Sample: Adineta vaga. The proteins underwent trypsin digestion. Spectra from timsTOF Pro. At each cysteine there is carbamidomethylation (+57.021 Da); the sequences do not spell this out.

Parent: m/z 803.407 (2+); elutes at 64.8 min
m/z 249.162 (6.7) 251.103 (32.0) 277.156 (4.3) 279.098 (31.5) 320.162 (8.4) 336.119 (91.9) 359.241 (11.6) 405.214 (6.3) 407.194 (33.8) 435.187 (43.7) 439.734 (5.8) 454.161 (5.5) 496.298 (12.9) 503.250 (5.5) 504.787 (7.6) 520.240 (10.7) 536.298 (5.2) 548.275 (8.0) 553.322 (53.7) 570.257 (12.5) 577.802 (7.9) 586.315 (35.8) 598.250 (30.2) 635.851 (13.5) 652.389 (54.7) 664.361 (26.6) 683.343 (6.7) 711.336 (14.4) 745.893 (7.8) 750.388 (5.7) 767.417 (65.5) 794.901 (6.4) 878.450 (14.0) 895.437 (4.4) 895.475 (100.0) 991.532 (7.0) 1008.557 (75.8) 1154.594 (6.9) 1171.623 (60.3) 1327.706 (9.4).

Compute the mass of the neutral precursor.
Multiplying (m/z − 1.00728) by 2 gives a neutral mass of 1604.799 Da.

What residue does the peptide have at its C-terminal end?
R, arginine.

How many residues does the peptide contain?
Residue count: 14.

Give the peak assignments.
ion	m/z
y3 +ALR	359.24
y4 +H	496.30
y5 +G	553.32
y6 +V	652.39
y7 +D	767.42
y8 +Q	895.48
y9 +L	1008.56
y9^2	504.79
y10 +Y	1171.62
y10^2	586.32
y11^2 +V	635.85
y12 +G	1327.71
y12^2	664.36
y13^2 +Y	745.89
b2 +DY	279.10
b3 +G	336.12
b4 +V	435.19
b5 +Y	598.25
b6 +L	711.34
y5-NH3	536.30
y7-NH3	750.39
y8-NH3	878.45
y9-NH3	991.53
y10-NH3	1154.59
y10-NH3^2	577.80
a2	251.10
a4	407.19
a5	570.26
a6	683.34
internal-YL-CO	249.16
internal-YL	277.16
internal-YGV	320.16
internal-YLQ	405.21
internal-YLQD	520.24

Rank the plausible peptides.
DYGVYLQDVGHALR (0.99)

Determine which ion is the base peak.
The peak at m/z 895.475 is the ion y8, which here means the last 8 residues (QDVGHALR), charge 1+.

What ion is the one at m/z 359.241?
The ion y3 gives the peak at m/z 359.241; it corresponds to the last 3 residues (ALR), charge 1+.

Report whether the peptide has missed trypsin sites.
No site was missed.